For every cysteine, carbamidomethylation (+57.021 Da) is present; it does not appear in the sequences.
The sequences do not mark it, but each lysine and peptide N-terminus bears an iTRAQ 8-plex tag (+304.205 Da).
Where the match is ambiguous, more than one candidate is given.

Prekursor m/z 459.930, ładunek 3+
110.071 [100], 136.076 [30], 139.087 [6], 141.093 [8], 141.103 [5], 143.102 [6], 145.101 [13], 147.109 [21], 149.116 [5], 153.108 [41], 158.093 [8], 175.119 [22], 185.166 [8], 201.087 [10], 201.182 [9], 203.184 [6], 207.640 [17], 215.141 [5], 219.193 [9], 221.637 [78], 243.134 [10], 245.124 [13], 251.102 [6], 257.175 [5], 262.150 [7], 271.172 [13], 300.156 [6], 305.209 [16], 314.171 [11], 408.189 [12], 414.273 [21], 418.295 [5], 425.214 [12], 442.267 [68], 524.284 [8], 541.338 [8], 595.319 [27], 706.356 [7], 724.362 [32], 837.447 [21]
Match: HVIEAVYSR
ID confidence: confident, 99%
Calculated mass: 1376.7719 Da; Share of listed intensity explained: 75%; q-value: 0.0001; Measured neutral mass: 1376.768 Da; Residues whose order the peaks leave open: none
Marked peaks:
175.119  y1
262.150  y2
425.214  y3
524.284  y4
595.319  y5
724.362  y6
837.447  y7
442.267  b1
221.637  b1^2
541.338  b2
271.172  b2^2
158.093  y1-NH3
245.124  y2-NH3
408.189  y3-NH3
706.356  y6-H2O
414.273  a1
201.087  internal EA
215.141  internal IE-CO
243.134  internal IE
251.102  internal YS
300.156  internal EAV
314.171  internal IEA
110.071  H immonium
136.076  Y immonium

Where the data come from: Origin (species): Capra hircus. The sample: strain: Anhui white goat; material: ovary; itraq mix: prepubertal and pubertal ovaries. Digestion of the proteins employed trypsin. Recorded on Q Exactive HF.